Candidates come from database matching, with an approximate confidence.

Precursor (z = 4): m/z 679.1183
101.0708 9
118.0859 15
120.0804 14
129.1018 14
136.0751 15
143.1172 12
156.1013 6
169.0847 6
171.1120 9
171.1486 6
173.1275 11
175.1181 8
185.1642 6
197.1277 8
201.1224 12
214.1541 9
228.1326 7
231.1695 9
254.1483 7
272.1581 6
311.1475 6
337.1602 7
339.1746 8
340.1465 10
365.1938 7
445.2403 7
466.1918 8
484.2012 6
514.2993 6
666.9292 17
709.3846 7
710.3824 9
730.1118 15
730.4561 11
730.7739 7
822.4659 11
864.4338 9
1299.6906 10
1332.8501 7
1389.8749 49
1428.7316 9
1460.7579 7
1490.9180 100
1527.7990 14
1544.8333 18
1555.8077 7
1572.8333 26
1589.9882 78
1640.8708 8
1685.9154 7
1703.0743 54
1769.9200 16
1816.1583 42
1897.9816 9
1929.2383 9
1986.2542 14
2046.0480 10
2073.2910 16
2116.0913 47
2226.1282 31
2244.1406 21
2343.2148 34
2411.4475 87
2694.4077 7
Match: GLTVVQAFQELVEPKKQDAESLQR
ID confidence: almost certain, 99%
PTMs: none
Chemical formula: C119H197N33O39
Precursor error: -0.2 ppm
Backbone bonds with an ion: 12 of 23
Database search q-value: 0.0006
Stretches of unproven order: G1-L2, A7-F8, P14-Q23
Identified fragments: 101.0708 [Imm-Q], 120.0804 [Imm-F], 143.1172 [a2+], 171.1120 [b2+], 175.1181 [y1+], 254.1483 [b3-H2O+], 272.1581 [b3+], 1299.6906 [y11+], 1428.7316 [y12+], 1527.7990 [y13+], 1640.8708 [y14+], 1769.9200 [y15+], 1897.9816 [y16+], 2116.0913 [y18+], 2226.1282 [y19-H2O+], 2244.1406 [y19+], 2343.2148 [y20+]

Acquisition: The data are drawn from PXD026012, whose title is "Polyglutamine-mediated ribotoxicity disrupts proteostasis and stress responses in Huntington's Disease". Species listed for the study: Homo sapiens and Mus musculus. Peptides were produced with trypsin as the protease. Charge deconvolution was applied to those fragments whose charge was readable.